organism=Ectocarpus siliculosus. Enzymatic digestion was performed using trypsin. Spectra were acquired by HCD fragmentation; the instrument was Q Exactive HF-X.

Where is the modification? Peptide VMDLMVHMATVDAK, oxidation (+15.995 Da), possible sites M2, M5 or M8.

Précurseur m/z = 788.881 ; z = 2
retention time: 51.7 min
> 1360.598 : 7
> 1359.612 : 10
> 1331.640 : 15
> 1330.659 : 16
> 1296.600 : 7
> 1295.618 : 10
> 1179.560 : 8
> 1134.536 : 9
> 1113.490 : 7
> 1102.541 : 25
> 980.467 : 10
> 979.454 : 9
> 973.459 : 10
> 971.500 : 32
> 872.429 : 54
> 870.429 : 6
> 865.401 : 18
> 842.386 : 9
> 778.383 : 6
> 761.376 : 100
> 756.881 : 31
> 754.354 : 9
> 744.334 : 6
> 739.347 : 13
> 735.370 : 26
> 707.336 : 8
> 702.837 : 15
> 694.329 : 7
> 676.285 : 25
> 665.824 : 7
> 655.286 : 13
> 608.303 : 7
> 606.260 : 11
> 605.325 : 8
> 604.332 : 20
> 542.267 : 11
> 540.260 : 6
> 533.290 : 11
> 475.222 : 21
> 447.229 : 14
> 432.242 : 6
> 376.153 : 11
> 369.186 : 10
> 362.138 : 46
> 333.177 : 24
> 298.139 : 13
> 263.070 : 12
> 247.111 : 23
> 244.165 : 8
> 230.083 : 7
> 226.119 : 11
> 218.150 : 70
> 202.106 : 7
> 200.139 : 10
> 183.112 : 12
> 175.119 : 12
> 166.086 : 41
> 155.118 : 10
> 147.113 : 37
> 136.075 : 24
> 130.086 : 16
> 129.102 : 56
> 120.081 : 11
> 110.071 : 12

For b2 at 247.111, b3 at 362.138 and y10 at 1102.541, M2 gives a match and placement on M5 gives none. A modification at M2 accounts for b3 at 362.138, y8 at 872.429 and y9 at 971.500, whereas one at M8 does not. Localized to M2: VM[Oxidation]DLMVHMATVDAK.

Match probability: 99%
Peak annotations:
m/z 218.150: y2
m/z 129.102: y1-H2O
m/z 872.429: y8
m/z 362.138: b3
m/z 147.113: y1
m/z 971.500: y9
m/z 756.881: parent-CH4SO^2
m/z 735.370: y7
m/z 1102.541: y10
m/z 333.177: y3
m/z 247.111: b2
m/z 475.222: b4
m/z 604.332: y6
m/z 130.086: y1-NH3
m/z 1330.659: y12
m/z 447.229: a4
m/z 298.139: b3-CH4SO
m/z 739.347: y13^2
m/z 263.070: internal M[Oxidation]D
m/z 183.112: b2-CH4SO
m/z 110.071: H immonium
m/z 376.153: internal M[Oxidation]DL
m/z 542.267: b5-CH4SO
m/z 606.260: b5
m/z 533.290: y5
m/z 1359.612: b12
m/z 200.139: y2-H2O
m/z 1295.618: b12-CH4SO
m/z 980.467: b9-CH4SO
m/z 842.386: b7
m/z 665.824: y12^2
m/z 432.242: y4